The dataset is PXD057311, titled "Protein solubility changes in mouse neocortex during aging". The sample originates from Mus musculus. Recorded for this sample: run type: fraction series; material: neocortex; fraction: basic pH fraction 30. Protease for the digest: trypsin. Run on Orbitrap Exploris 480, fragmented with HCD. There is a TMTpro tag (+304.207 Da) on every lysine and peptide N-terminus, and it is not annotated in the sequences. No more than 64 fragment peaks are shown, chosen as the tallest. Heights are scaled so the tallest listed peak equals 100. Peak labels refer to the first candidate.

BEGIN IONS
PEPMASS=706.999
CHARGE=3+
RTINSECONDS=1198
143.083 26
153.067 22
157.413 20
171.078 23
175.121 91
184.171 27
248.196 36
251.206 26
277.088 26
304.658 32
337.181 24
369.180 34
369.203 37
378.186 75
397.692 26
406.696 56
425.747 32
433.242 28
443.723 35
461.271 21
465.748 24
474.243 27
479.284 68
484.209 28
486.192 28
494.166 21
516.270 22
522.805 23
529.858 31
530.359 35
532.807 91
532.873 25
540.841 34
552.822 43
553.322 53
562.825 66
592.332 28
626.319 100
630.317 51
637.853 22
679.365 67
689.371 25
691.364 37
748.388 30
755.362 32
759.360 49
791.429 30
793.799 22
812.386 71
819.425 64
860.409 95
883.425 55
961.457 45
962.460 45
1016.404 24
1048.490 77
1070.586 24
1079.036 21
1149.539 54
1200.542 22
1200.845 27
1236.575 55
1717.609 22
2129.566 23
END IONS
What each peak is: 175.12 -> y1 +R | 369.20 -> y3 +GH | 516.27 -> y4 +F | 630.32 -> y5 +N | 759.36 -> y6 +E | 860.41 -> y7 +T | 961.46 -> y8 +T | 1048.49 -> y9 +S | 1149.54 -> y10 +T | 1236.58 -> y11 +S | 479.28 -> b2 +SS | 626.32 -> b3 +M[Oxidation] | 755.36 -> b4 +E | 812.39 -> b5 +G | 883.43 -> b6 +A | 461.27 -> b2-H2O | 691.36 -> b4-CH4SO | 748.39 -> b5-CH4SO | 819.43 -> b6-CH4SO | 962.46 -> y8 isotope
Match: SSM[Oxidation]EGASTSTTENFGHR (0.99)
Modifications: oxidation on M3; Calculated monoisotopic mass: 2117.9609 Da; Share of listed intensity explained: 43%; Cleavages seen: 14 of 16; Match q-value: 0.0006; Protein match: F-box only protein 11 (Fbxo11, Q7TPD1); Taxon: Mus musculus; Stretches of unproven order: S1-S2, G15-H16